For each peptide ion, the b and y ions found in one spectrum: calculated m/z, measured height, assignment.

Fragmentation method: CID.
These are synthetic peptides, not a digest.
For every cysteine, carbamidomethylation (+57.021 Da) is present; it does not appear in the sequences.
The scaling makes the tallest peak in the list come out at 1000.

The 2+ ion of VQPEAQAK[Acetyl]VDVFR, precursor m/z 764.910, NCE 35
  228.13   10 <b2+>
  322.19   20 <y2+>
  421.26   20 <y3+>
  525.27   10 <b5+>
  536.28   40 <y4+>
  635.35   30 <y5+>
  651.35   1000 <y11++>
  653.33   20 <b6+>
  715.38   10 <y12++>
  724.36   20 <b7+>
  805.46   30 <y6+>
  876.49   30 <y7+>
  894.47   20 <b8+>
  993.54   30 <b9+>
  1004.55   30 <y8+>
  1075.59   30 <y9+>
  1108.56   10 <b10+>
  1207.63   20 <b11+>
  1301.68   210 <y11+>

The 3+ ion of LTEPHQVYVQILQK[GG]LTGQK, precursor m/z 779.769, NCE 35
  275.17   42 <y2+>
  289.65   14 <b5++>
  332.19   375 <y3+>
  344.18   69 <b3+>
  353.68   56 <b6++>
  394.73   125 <y6++>
  403.21   42 <b7++>
  433.24   527 <y4+>
  441.23   28 <b4+>
  458.76   153 <y7++>
  484.75   194 <b8++>
  515.31   361 <y8++>
  534.28   153 <b9++>
  546.32   527 <y5+>
  571.85   236 <y9++>
  578.29   111 <b5+>
  598.31   569 <b10++>
  635.88   56 <y10++>
  654.85   444 <b11++>
  685.41   167 <y11++>
  711.39   167 <b12++>
  766.94   181 <y12++>
  788.46   527 <y6+>
  805.42   181 <b7+>
  816.48   111 <y13++>
  880.51   319 <y14++>
  896.49   264 <b14++>
  916.52   972 <y7+>
  949.04   181 <y15++>
  953.03   292 <b15++>
  968.48   236 <b8+>
  997.56   1000 <y16++>
  1003.56   555 <b16++>
  1029.61   833 <y8+>
  1032.07   208 <b17++>
  1062.08   347 <y17++>
  1067.55   431 <b9+>
  1096.10   486 <b18++>
  1112.61   97 <y18++>
  1142.69   264 <y9+>
  1195.61   403 <b10+>
  1270.75   97 <y10+>
  1308.69   278 <b11+>
  1369.82   42 <y11+>
  1421.78   139 <b12+>
  1532.88   28 <y12+>
  1549.84   83 <b13+>

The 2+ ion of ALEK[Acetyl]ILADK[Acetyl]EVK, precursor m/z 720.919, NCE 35
  246.18   50 <y2+>
  314.17   30 <b3+>
  375.22   80 <y3+>
  484.28   280 <b4+>
  545.33   220 <y4+>
  564.34   70 <y9++>
  597.36   550 <b5+>
  598.33   50 <b10++>
  628.86   250 <y10++>
  660.36   630 <y5+>
  685.40   20 <y11++>
  710.44   510 <b6+>
  731.39   780 <y6+>
  781.48   430 <b7+>
  844.48   1000 <y7+>
  896.51   130 <b8+>
  957.56   480 <y8+>
  1066.61   180 <b9+>
  1127.67   130 <y9+>
  1195.66   140 <b10+>
  1256.71   40 <y10+>
  1294.73   410 <b11+>

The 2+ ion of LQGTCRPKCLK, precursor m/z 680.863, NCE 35
  242.15   250 <b2+>
  260.20   143 <y2+>
  299.17   71 <b3+>
  420.23   393 <y3+>
  531.78   107 <y8++>
  548.32   71 <y4+>
  551.27   750 <b9++>
  560.25   821 <b5+>
  607.81   1000 <b10++>
  624.32   393 <y10++>
  645.38   536 <y5+>
  716.35   607 <b6+>
  801.48   107 <y6+>
  813.40   71 <b7+>
  941.50   679 <b8+>
  961.51   214 <y7+>
  1062.55   71 <y8+>
  1101.53   357 <b9+>
  1119.58   786 <y9+>
  1214.61   214 <b10+>

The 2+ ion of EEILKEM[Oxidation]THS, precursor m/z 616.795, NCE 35
  243.11   172 <y2+>
  259.09   414 <b2+>
  344.16   172 <y3+>
  372.18   414 <b3+>
  374.67   69 <y6++>
  431.21   138 <y7++>
  445.22   69 <b7++>
  485.26   207 <b4+>
  487.75   759 <y8++>
  491.19   207 <y4+>
  552.27   310 <y9++>
  564.27   965 <b9++>
  742.40   138 <b6+>
  748.33   1000 <y6+>
  861.41   655 <y7+>
  889.43   34 <b7+>
  974.50   172 <y8+>
  990.48   138 <b8+>

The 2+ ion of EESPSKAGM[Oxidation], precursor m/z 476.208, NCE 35
  166.05   178 <y1+>
  223.07   267 <y2+>
  259.09   133 <b2+>
  294.11   400 <y3+>
  303.65   1000 <y6++>
  329.66   89 <b6++>
  346.12   200 <b3+>
  347.17   444 <y7++>
  393.69   222 <b8++>
  422.21   311 <y4+>
  443.18   444 <b4+>
  509.24   178 <y5+>
  606.29   156 <y6+>
  693.32   244 <y7+>
  786.36   89 <b8+>

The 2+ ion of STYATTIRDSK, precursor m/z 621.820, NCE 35
  189.09   20 <b2+>
  234.14   440 <y2+>
  349.17   40 <y3+>
  352.15   70 <b3+>
  360.21   10 <y6++>
  410.73   50 <y7++>
  423.19   70 <b4+>
  446.25   80 <y8++>
  505.27   170 <y4+>
  524.24   20 <b5+>
  527.78   600 <y9++>
  578.30   90 <y10++>
  719.40   280 <y6+>
  820.45   530 <y7+>
  891.49   320 <y8+>
  894.47   70 <b8+>
  1009.49   1000 <b9+>
  1054.55   110 <y9+>
  1096.53   90 <b10+>

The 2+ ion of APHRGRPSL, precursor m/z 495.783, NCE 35
  219.13   111 <y2+>
  260.14   74 <b5++>
  316.19   148 <y3+>
  338.19   333 <b6++>
  343.21   111 <y6++>
  386.72   148 <b7++>
  411.74   370 <y7++>
  430.24   1000 <b8++>
  460.26   74 <y8++>
  462.26   111 <b4+>
  472.29   111 <y4+>
  529.31   259 <y5+>
  675.38   111 <b6+>
  685.41   111 <y6+>
  772.43   111 <b7+>
  859.46   74 <b8+>

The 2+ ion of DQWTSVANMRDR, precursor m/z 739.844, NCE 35
  244.09   20 <b2+>
  430.17   10 <b3+>
  525.26   20 <y9++>
  531.22   10 <b4+>
  618.25   50 <b5+>
  652.79   10 <b11++>
  682.33   1000 <y11++>
  691.33   10 <y5+>
  762.37   10 <y6+>
  1033.44   30 <b9+>
  1049.52   10 <y9+>
  1189.54   40 <b10+>
  1304.57   110 <b11+>

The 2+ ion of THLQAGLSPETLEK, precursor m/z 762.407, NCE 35
  239.11   310 <b2+>
  276.16   30 <y2+>
  352.20   420 <b3+>
  361.20   20 <b7++>
  389.24   60 <y3+>
  480.26   220 <b4+>
  490.29   140 <y4+>
  551.29   380 <b5+>
  568.29   20 <b11++>
  608.32   120 <b6+>
  619.33   20 <y5+>
  643.35   40 <y12++>
  689.35   20 <b13++>
  711.88   220 <y13++>
  716.38   560 <y6+>
  721.40   480 <b7+>
  803.41   700 <y7+>
  808.43   330 <b8+>
  916.50   190 <y8+>
  973.52   1000 <y9+>
  1034.53   100 <b10+>
  1044.56   780 <y10+>
  1135.57   50 <b11+>
  1172.62   500 <y11+>
  1248.66   70 <b12+>
  1285.70   850 <y12+>
  1377.70   110 <b13+>

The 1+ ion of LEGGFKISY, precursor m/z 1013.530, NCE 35
  504.25   120 <b5+>
  510.29   100 <y4+>
  632.34   270 <b6+>
  657.36   30 <y5+>
  714.38   30 <y6+>
  745.42   1000 <b7+>
  771.40   270 <y7+>
  832.46   380 <b8+>
  900.45   20 <y8+>

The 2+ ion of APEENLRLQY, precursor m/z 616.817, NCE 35
  182.08   40 <y1+>
  298.14   60 <b3+>
  310.14   50 <y2+>
  405.71   50 <b7++>
  423.22   60 <y3+>
  427.18   90 <b4+>
  462.25   40 <b8++>
  468.25   20 <y7++>
  526.28   1000 <b9++>
  532.77   20 <y8++>
  541.23   70 <b5+>
  579.32   270 <y4+>
  581.30   990 <y9++>
  654.31   80 <b6+>
  692.41   130 <y5+>
  806.45   220 <y6+>
  810.41   220 <b7+>
  923.49   200 <b8+>
  935.49   170 <y7+>
  1051.55   120 <b9+>
  1064.54   180 <y8+>